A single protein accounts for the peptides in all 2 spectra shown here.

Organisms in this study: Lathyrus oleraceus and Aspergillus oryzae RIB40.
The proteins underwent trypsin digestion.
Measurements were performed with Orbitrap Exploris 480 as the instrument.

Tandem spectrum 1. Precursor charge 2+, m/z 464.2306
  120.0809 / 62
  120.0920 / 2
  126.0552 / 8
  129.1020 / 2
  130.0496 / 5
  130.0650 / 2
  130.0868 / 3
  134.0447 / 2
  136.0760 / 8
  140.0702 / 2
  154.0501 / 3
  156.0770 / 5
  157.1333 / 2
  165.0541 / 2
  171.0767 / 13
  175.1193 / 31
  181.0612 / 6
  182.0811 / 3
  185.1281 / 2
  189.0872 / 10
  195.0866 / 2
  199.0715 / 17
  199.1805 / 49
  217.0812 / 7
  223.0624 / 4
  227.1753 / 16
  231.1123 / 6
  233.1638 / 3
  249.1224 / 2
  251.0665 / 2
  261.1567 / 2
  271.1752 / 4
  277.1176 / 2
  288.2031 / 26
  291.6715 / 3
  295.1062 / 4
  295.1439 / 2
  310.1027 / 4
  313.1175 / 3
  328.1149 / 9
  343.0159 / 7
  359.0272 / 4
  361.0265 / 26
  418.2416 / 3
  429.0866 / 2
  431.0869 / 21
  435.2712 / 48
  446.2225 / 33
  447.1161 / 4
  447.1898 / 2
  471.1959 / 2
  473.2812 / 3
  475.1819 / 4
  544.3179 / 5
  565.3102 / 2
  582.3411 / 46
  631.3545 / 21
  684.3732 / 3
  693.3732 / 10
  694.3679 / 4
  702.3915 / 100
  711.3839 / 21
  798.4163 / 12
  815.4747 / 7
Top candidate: ESEFFIR
Certainty: very high
Alternatives: none
Fragment ions: {"120.0809": "imm F", "175.1193": "y1", "189.0872": "a2", "199.0715": "b2-H2O", "217.0812": "b2", "249.1224": "int. EF-CO", "271.1752": "y2-NH3", "277.1176": "int. EF", "288.2031": "y2", "291.6715": "y4++", "295.1439": "int. FF", "328.1149": "b3-H2O", "418.2416": "y3-NH3", "435.2712": "y3", "475.1819": "b4-H2O", "565.3102": "y4-NH3", "582.3411": "y4", "693.3732": "y5-H2O", "711.3839": "y5", "798.4163": "y6"}

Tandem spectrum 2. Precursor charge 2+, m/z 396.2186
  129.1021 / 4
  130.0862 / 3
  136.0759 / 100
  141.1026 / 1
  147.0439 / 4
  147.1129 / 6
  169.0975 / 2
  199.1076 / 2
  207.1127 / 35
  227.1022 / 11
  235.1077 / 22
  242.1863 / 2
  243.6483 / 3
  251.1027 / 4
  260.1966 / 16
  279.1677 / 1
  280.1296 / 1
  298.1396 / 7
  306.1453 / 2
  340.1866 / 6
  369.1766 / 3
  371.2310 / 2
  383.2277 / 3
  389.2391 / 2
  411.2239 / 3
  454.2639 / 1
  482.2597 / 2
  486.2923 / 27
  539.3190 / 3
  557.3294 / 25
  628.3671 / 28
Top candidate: YAAPEIK
Certainty: very high
Alternatives: none
Fragment ions: {"129.1021": "y1-H2O", "130.0862": "y1-NH3", "136.0759": "imm Y", "141.1026": "int. AP-CO", "147.1129": "y1", "169.0975": "int. AP", "199.1076": "int. PE-CO", "207.1127": "a2", "227.1022": "int. PE", "235.1077": "b2", "242.1863": "y2-H2O", "243.6483": "y4++", "260.1966": "y2", "279.1677": "y5++", "280.1296": "int. APE-H2O", "298.1396": "int. APE", "306.1453": "b3", "340.1866": "int. PEI", "369.1766": "int. AAPE", "371.2310": "y3-H2O", "389.2391": "y3", "411.2239": "int. APEI", "486.2923": "y4", "539.3190": "y5-H2O", "557.3294": "y5", "628.3671": "y6"}

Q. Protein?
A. Beta-galactosidase A (lacA, Q2UCU3, Aspergillus oryzae).

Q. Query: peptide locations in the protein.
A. YAAPEIK (662-668), ESEFFIR (740-746).

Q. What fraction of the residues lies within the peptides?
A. Of 1005 residues, they cover 14 (1%).